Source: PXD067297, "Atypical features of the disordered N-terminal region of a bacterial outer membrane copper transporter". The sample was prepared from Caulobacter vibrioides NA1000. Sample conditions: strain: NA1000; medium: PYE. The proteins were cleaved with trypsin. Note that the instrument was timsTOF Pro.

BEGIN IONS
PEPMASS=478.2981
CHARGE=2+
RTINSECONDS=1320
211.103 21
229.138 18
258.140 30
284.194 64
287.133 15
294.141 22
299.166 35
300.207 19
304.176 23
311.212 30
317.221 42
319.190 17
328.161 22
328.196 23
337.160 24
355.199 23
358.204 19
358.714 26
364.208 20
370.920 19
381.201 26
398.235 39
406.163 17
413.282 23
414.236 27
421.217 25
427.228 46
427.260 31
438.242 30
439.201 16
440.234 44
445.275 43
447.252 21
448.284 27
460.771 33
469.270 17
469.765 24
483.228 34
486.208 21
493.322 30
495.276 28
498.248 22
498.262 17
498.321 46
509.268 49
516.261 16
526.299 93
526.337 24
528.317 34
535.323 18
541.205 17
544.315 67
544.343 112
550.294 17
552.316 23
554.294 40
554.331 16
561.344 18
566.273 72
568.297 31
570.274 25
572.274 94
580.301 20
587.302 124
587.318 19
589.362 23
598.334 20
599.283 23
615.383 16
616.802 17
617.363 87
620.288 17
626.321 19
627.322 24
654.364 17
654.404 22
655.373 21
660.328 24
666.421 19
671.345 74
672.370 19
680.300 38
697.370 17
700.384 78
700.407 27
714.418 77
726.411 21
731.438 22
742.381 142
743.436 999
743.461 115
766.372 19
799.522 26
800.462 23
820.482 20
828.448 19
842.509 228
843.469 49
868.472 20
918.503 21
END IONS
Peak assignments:
mz,ion
284.194,b3
317.221,y3
328.196,y6-NH3(2+)
398.235,int(VAQV)
427.228,int(AQVQ)
445.275,y4
544.343,y5
655.373,y6-NH3
726.411,y7-NH3
743.436,y7
842.509,y8
Sequence: IVAQVQVAK
Conf.: secure, 99%
Mods: none
Elemental formula: C43H78N12O12
Precursor error: -4.8 ppm
Backbone bonds with an ion: 6 of 8
Protein match: Dual-specificity RNA methyltransferase RlmN (rlmN, B8GXM4)
Protein's organism: Caulobacter vibrioides
Termini: one end was not made by the enzyme
Order not fixed by the main ion series: V7-K9